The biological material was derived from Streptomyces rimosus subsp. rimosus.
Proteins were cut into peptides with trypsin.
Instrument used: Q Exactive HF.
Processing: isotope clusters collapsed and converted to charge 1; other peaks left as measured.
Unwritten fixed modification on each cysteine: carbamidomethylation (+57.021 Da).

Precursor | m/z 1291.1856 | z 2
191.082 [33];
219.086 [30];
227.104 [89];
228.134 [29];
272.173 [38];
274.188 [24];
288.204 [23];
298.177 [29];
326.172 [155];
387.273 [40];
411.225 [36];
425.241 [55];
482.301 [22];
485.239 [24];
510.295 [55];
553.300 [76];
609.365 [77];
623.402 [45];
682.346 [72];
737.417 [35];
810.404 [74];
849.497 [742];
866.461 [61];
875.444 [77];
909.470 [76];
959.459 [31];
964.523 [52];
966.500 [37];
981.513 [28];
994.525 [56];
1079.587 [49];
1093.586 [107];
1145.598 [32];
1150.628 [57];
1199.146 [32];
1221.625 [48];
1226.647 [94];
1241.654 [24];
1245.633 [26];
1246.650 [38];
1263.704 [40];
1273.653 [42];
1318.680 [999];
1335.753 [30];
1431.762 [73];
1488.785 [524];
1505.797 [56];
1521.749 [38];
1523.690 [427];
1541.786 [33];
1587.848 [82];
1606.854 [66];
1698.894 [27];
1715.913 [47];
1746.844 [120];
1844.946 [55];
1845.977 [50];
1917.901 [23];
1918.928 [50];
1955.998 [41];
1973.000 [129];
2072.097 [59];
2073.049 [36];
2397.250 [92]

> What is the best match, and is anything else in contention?
LAPEVVQEQVGLPGAEDPEHVVLR
How sure: confident

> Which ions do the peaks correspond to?
288.204 (y(2)), 387.273 (y(3)), 623.402 (y(5)), 849.497 (y(7)), 964.523 (y(8)), 1221.625 (y(11)), 1318.680 (y(12)), 1431.762 (y(13)), 1587.848 (y(15)), 1715.913 (y(16)), 1844.946 (y(17)), 1973.000 (y(18)), 2072.097 (y(19)), 2397.250 (y(22)), 1199.146 (y(22)^2), 411.225 (b(4)), 510.295 (b(5)), 609.365 (b(6)), 737.417 (b(7)), 866.461 (b(8)), 994.525 (b(9)), 1093.586 (b(10)), 1150.628 (b(11)), 1263.704 (b(12)), 1698.894 (y(16)-NH3), 1955.998 (y(18)-NH3), 482.301 (a(5)), 227.104 (internal PE), 228.134 (internal VQ), 326.172 (internal PEV), 425.241 (internal PEVV), 485.239 (internal VQEQ), 553.300 (internal PEVVQ), 682.346 (internal PEVVQE)

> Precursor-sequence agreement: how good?
Compared with the calculated m/z (1291.1847), the error amounts to +0.7 ppm.

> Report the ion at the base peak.
m/z 1318.680: y(12), the last 12 residues (PGAEDPEHVVLR), charge 1+.

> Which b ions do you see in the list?
b4, b5, b6, b7, b8, b9, b10, b11 and b12.